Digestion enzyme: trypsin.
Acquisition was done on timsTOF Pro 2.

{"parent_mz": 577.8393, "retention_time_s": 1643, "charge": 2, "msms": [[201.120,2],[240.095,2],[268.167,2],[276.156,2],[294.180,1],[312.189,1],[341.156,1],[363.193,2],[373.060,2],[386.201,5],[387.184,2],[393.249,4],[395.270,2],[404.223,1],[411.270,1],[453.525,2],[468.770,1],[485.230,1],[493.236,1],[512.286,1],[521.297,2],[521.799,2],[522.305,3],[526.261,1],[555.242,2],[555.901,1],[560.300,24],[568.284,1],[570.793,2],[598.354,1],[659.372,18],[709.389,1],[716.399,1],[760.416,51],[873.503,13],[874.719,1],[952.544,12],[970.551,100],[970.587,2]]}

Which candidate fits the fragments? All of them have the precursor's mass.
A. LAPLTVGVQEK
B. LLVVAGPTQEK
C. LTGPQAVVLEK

A
Match counts for b and y ions: 8 for A, 2 for B and 2 for C.

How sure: 99%
Peak assignments:
y2: 276.156
y5: 560.300
y6: 659.372
y7: 760.416
y8: 873.503
y9: 970.551
y10++: 521.297
b4: 395.270
y3-H2O: 386.201
y3-NH3: 387.184
y9-H2O: 952.544
y10-H2O++: 512.286
int PLT-H2O: 294.180
int PLT: 312.189
y10++ iso1: 521.799